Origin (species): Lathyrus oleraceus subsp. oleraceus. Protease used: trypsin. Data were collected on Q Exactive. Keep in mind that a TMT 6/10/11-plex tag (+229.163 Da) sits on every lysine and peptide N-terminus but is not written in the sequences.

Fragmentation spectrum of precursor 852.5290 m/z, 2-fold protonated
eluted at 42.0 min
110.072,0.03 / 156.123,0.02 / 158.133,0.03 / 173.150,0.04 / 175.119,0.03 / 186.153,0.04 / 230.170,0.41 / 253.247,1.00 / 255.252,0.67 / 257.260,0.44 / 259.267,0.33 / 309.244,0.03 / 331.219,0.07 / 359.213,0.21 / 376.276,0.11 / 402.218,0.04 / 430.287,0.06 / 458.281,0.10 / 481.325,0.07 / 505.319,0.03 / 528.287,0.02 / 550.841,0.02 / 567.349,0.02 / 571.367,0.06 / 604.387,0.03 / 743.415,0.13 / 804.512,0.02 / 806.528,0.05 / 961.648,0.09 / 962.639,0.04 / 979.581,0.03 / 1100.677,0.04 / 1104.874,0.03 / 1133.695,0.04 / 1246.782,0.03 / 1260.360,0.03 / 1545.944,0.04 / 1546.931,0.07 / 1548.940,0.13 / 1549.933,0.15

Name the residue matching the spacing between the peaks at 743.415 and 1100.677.
A residue mass of 357.258, that of lysine (K) with a TMT 6/10/11-plex tag, matches the observed gap of 357.262.

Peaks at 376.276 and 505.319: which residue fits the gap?
Subtraction gives 129.043, which matches the residue mass of glutamate (E) (129.043).

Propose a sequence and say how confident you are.
EVLGDKVEK (confidence 99%)

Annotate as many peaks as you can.
ion	m/z
y1	376.276
y2	505.319
y3	604.387
y4	961.648
y4^2	481.325
y6	1133.695
y6^2	567.349
y7	1246.782
b1	359.213
b2	458.281
b3	571.367
b5	743.415
b6	1100.677
b6^2	550.841
a1	331.219
a2	430.287
whole tag	230.170